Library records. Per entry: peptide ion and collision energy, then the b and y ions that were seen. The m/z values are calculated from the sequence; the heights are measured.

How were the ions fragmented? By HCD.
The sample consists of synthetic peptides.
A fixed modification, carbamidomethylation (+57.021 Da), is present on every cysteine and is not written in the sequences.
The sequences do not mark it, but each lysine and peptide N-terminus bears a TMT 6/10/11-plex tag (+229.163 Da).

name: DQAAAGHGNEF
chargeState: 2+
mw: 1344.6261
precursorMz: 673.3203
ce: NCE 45
   Peak m/z Rel. Int. %         Ion
    166.086           7          y1
    345.197          41          b1
    440.727          15       b7 2+
    469.238          12       b8 2+
    473.256          47          b2
    526.260           4       b9 2+
    544.293          77          b3
    603.252           2          y5
    615.330          86          b4
    686.367          61          b5
    743.389         100          b6

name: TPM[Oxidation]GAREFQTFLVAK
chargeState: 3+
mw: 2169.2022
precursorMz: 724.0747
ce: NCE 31
   Peak m/z Rel. Int. %         Ion
    331.218         100          b1
    376.276          50          y1
    447.313          71          y2
    546.381          57          y3
    632.328          14          b4
    659.465          36          y4
    682.845           7      b10 2+
    756.379          14      b11 2+
    798.459           7      y12 2+
    806.534          14          y5
    812.921          14      b12 2+
    862.456          14      b13 2+
    907.581           7          y6
    920.503          43      y14 2+

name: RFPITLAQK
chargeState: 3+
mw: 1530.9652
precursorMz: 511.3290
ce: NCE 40
   Peak m/z Rel. Int. %         Ion
    193.639          28       b1 2+
    252.671           3       y2 2+
    267.173           8       b2 2+
    288.189           2       y3 2+
    315.700          20       b3 2+
    372.242          15       b4 2+
    376.276          74          y1
    386.271          20          b1
    422.766          42       b5 2+
    479.308          28       b6 2+
    500.324           1       y7 2+
    504.334          64          y2
    514.826          17       b7 2+
    533.340           6          b2
    575.371         100          y3
    578.856           7       b8 2+
    630.393           3          b3
    743.477           8          b4
    789.503          29          y5
    844.524          18          b5
    902.587           3          y6
    957.608          11          b6
    999.640           7          y7
   1028.645          10          b7
   1146.708           2          y8
   1156.704           5          b8

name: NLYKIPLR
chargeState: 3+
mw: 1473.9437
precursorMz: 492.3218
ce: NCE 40
   Peak m/z Rel. Int. %         Ion
    175.119          90          y1
    288.203           2          y2
    344.213          24          b1
    385.256          25          y3
    428.303           4       y5 2+
    457.297          28          b2
    489.313         100       b4 2+
    498.340           9          y4
    509.834           6       y6 2+
    545.855          39       b5 2+
    566.376           9       y7 2+
    594.381           4       b6 2+
    620.361          15          b3
    650.923          16       b7 2+
    855.598           4          y5
    977.618           3          b4
   1018.661           4          y6

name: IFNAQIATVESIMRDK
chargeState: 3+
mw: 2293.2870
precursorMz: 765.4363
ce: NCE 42
   Peak m/z Rel. Int. %         Ion
    343.254          97          b1
    376.276         100          y1
    489.784          10       y6 2+
    490.323          30          b2
    491.303          18          y2
    604.366          63          b3
    647.404          13          y3
    675.403          34          b4
    778.444           4          y4
    803.461          56          b5
    810.453           5      y12 2+
    916.545           9          b6
    978.560          13          y6
    987.582           7          b7
   1107.603           9          y7
   1206.671           5          y8
   1307.719          10          y9
   1378.756          14         y10

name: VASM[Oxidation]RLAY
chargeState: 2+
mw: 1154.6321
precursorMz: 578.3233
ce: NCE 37
   Peak m/z Rel. Int. %         Ion
    182.081          78          y1
    253.118          51          y2
    329.239         100          b1
    395.726          27       b5 2+
    400.276          78          b2
    487.308          93          b3
    487.786           7       b7 2+
    522.303          38          y4
    634.343          18          b4
    827.408          18          y7

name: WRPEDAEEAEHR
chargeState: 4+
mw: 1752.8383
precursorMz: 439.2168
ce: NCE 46
   Peak m/z Rel. Int. %         Ion
    156.593          10       y2 2+
    175.119          52          y1
    286.679           8       b2 2+
    312.178          38          y2
    335.205           3       b3 2+
    399.727          26       b4 2+
    416.250           7          b1
    421.194           2       y7 2+
    441.220          10          y3
    457.240         100       b5 2+
    492.759          10       b6 2+
    512.258           9          y4
    557.280           9       b7 2+
    572.351           3          b2
    621.801           2       b8 2+
    641.300           4          y5
    798.446           1          b4
    913.473           8          b5
    956.407           2          y8
    984.510           1          b6
   1113.553           2          b7